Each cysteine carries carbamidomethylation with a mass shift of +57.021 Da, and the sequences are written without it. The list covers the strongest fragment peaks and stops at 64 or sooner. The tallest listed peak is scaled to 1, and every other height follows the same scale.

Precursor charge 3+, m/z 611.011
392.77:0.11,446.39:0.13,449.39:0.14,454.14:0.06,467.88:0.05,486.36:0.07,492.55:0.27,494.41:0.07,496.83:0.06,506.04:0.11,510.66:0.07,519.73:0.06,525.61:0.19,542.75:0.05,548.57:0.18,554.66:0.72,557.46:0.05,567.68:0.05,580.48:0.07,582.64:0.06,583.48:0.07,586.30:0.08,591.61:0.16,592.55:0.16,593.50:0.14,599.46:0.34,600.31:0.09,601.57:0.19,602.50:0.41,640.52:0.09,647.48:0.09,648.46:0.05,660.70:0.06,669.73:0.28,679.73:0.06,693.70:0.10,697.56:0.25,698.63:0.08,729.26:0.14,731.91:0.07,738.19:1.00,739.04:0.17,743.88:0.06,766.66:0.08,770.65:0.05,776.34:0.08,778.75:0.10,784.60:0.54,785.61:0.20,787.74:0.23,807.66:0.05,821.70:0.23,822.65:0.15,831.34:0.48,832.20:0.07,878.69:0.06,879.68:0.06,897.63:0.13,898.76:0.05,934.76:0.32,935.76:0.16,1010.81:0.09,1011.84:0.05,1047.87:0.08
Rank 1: GLSVHDLVLLSGGHTIGR [confident]
Modified residues: none
Molecular formula: C80H135N25O24
Intensity explained: 65%
Bond coverage: 11 of 17
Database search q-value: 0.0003
Neutral mass: 1830.011 Da
Stretches of unproven order: G1-L2, D6-V8, T15-R18
Identified fragments: 446.39 is y4 | 449.39 is y9^2 | 467.88 is b9^2 | 492.55 is y14^3 | 494.41 is b5 | 506.04 is y10^2 | 525.61 is y15^3 | 554.66 is y16^3 | 583.48 is y5 | 640.52 is y6 | 669.73 is y13^2 | 693.70 is b14^2 | 697.56 is y7 | 698.63 is y7 iso1 | 729.26 is y14-18^2 | 738.19 is y14^2 | 778.75 is y15-18^2 | 784.60 is y8 | 785.61 is y8 iso1 | 787.74 is y15^2 | 821.70 is b8 | 822.65 is b8 iso1 | 831.34 is y16^2 | 897.63 is y9 | 898.76 is y9 iso1 | 934.76 is b9 | 935.76 is b9 iso1 | 1010.81 is y10 | 1011.84 is y10 iso1 | 1047.87 is b10

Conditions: The sample originates from Selaginella moellendorffii. Experimental condition: run type: fraction series; material: green tissue; extract: native protein extract, size exclusion chromatography; fraction: SEC fraction 30. The proteins were cleaved with trypsin. MS used: Orbitrap Fusion Lumos. Low-resolution MS/MS; allow 0.5 m/z on fragment masses.